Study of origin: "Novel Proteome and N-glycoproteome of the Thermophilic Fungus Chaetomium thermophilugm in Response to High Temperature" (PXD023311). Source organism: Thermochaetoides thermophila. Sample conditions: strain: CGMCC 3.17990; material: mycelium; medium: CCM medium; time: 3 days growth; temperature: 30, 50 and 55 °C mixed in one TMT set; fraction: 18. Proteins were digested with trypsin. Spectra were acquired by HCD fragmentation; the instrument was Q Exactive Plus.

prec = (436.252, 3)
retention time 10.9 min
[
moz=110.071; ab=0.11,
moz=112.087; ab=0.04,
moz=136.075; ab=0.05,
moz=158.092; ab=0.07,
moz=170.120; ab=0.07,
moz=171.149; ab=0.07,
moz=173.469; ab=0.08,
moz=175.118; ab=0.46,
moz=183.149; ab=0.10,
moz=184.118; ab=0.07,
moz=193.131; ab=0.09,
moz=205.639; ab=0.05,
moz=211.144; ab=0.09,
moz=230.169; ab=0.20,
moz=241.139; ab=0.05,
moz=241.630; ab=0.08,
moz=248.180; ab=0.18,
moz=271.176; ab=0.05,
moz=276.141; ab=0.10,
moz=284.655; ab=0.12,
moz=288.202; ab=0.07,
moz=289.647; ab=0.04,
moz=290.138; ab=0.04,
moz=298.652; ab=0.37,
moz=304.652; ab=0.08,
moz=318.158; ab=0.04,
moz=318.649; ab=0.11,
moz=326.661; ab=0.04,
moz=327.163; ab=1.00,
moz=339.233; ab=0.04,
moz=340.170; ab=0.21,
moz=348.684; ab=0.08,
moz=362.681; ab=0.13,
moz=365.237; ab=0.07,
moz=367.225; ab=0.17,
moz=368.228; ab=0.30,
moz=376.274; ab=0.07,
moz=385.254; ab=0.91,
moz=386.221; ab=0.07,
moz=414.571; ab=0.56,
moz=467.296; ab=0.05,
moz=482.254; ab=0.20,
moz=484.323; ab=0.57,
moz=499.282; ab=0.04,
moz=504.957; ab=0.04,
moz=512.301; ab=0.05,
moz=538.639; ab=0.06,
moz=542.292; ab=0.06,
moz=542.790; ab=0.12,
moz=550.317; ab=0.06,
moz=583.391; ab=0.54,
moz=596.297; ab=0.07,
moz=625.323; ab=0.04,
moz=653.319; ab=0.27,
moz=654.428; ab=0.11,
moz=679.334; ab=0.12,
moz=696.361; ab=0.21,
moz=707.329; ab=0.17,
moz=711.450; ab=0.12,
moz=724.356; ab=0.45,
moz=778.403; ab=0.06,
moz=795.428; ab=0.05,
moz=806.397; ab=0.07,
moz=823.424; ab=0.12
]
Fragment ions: {"y1 +R": 175.12, "y2 +L": 288.20, "y3 +P": 385.25, "y3^2": 193.13, "y4 +V": 484.32, "y5 +V": 583.39, "y6 +A": 654.43, "y7 +G": 711.45, "b1 +(tmt)-H": 367.23, "b1^2": 184.12, "b2 +D": 482.25, "b2^2": 241.63, "b3 +N": 596.30, "b3^2": 298.65, "b4 +G": 653.32, "b4^2": 327.16, "b5 +A": 724.36, "b5^2": 362.68, "b6 +V": 823.42, "y1-NH3": 158.09, "y2-NH3": 271.18, "y3-NH3": 368.23, "y4-NH3": 467.30, "b3-H2O^2": 289.65, "b3-NH3^2": 290.14, "b4-H2O^2": 318.16, "b4-NH3^2": 318.65, "b5-NH3": 707.33, "b6-NH3": 806.40, "a1": 339.23, "a4": 625.32, "a5": 696.36, "a6": 795.43, "internal-PL-CO": 183.15, "internal-PL": 211.14, "imm(H)": 110.07, "imm(R-NH3)": 112.09, "intact tag": 230.17}
Peptide call: (tmt)-HDNGAVVPLR
ID confidence: almost certain
Formula: C54[13C]4H96N17[15N]O16
Calculated mass: 1305.7356 Da
Matched intensity: 75%
Backbone bonds with an ion: 9 of 9
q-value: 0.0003
Protein match: S-adenosylmethionine synthase (CTHT_0009260, G0S098)
Organism: Chaetomium thermophilum
Order not fixed by the main ion series: none